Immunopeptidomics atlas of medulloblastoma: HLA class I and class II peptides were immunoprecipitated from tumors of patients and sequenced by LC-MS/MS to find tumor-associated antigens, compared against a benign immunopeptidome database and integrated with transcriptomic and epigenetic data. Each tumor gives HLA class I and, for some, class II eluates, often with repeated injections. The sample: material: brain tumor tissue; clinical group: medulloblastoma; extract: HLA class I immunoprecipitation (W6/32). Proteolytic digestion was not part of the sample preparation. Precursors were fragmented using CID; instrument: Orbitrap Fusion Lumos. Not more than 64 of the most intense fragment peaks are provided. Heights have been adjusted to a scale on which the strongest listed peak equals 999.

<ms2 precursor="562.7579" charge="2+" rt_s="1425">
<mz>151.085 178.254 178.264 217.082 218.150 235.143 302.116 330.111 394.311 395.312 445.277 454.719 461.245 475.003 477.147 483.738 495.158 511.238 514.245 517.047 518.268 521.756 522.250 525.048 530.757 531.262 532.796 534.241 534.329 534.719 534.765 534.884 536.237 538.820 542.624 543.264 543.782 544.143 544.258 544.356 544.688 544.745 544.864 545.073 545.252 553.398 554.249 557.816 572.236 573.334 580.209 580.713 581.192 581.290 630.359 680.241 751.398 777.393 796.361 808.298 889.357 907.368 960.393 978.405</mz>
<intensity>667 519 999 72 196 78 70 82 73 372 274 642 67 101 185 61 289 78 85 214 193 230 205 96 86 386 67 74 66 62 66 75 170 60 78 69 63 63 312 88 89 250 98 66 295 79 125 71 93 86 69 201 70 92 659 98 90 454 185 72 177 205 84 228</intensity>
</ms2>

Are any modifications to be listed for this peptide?
Yes. Modification entry: oxidation on M4.

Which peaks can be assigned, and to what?
m/z 218.150: y2 +AK
m/z 445.277: y4 +QV
m/z 573.334: y5 +Q
m/z 630.359: y6 +G
m/z 777.393: y7 +M(+15.99)
m/z 454.719: y8++ +M
m/z 217.082: b2 +DT
m/z 495.158: b4 +MM(+15.99)
m/z 680.241: b6 +GQ
m/z 808.298: b7 +Q
m/z 907.368: b8 +V
m/z 978.405: b9 +A
m/z 330.111: b3-H2O
m/z 477.147: b4-H2O
m/z 889.357: b8-H2O
m/z 960.393: b9-H2O
m/z 530.757: precursor-CH4SO++
m/z 554.249: precursor-NH3++

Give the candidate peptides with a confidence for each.
DTMM(+15.99)GQQVAK (99%)

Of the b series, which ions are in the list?
b2, b4, b6, b7, b8 and b9.

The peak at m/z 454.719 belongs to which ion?
The signal at m/z 454.719 is annotated y8++: the last 8 residues (MMGQQVAK), charge 2+.